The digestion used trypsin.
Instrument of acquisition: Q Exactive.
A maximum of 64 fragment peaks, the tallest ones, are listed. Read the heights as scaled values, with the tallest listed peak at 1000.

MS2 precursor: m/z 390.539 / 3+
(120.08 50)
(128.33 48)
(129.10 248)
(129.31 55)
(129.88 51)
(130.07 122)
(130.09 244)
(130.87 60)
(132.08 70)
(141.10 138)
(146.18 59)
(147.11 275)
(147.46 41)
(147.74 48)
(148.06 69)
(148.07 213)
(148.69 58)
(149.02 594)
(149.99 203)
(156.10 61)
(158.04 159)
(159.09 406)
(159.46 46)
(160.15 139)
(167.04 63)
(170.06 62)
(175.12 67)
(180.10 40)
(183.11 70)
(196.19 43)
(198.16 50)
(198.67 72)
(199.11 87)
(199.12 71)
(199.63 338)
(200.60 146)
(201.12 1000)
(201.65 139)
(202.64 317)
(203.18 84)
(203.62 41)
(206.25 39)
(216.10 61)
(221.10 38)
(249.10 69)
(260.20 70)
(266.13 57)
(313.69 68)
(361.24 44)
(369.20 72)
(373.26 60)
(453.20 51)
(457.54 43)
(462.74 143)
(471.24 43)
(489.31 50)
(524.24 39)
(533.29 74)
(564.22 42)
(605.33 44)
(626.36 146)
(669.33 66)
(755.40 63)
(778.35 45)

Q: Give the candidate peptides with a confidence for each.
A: {"DLWEHQTLK": "secure, 99%"}

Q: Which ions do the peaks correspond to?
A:
mz,ion
129.10,y1-H2O
130.09,y1-NH3
147.11,y1
159.09,W immonium
201.12,a2
260.20,y2
313.69,y5 2+
361.24,y3
369.20,y6-H2O 2+
462.74,y7-NH3 2+
471.24,y7 2+
489.31,y4
626.36,y5
755.40,y6

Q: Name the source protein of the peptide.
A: Alpha-galactosidase 1 (AGAL1, Q9FT97), residues 377 to 385.